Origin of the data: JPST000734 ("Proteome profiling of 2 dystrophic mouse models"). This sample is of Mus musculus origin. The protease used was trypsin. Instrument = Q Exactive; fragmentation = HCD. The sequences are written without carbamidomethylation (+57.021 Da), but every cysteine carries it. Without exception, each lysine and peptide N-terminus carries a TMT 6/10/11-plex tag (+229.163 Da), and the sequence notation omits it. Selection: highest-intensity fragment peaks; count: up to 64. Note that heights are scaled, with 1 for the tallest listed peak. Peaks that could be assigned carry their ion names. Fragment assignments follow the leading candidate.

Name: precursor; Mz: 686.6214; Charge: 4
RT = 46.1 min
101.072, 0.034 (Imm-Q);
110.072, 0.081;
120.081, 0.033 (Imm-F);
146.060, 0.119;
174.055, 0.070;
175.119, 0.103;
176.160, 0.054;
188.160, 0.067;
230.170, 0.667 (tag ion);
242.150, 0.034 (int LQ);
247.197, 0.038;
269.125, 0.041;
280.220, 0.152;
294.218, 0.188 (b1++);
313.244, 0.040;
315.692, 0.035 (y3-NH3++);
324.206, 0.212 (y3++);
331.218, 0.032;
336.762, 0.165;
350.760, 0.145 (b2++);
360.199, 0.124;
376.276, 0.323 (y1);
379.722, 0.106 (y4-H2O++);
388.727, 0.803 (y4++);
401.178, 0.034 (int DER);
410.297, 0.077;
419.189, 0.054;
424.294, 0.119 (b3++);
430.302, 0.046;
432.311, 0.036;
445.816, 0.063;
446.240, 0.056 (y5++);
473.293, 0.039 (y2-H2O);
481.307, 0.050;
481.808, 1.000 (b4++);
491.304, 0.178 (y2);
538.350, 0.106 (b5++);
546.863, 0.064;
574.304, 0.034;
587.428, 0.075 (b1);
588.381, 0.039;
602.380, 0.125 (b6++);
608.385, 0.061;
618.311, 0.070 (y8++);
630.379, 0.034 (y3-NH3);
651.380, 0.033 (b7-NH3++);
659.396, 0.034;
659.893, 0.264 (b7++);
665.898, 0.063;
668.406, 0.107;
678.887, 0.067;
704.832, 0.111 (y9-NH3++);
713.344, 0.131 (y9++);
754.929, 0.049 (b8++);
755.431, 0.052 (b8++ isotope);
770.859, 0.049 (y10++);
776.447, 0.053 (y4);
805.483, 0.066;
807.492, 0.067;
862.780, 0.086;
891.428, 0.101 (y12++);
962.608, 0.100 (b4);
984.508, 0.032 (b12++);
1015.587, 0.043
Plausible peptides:
1. KIFDLQDW[Trp->Kynurenin]SQEDERDK	fairly confident
Modifications: oxidation to kynurenine on W8; Elemental formula: C112[13C]12H194N27[15N]3O39; Calculated monoisotopic mass: 2742.4433 Da; Backbone bonds with an ion: 13 of 15; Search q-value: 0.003; Neutral mass: 2742.456 Da; Order not shown by the fragments: S9-E11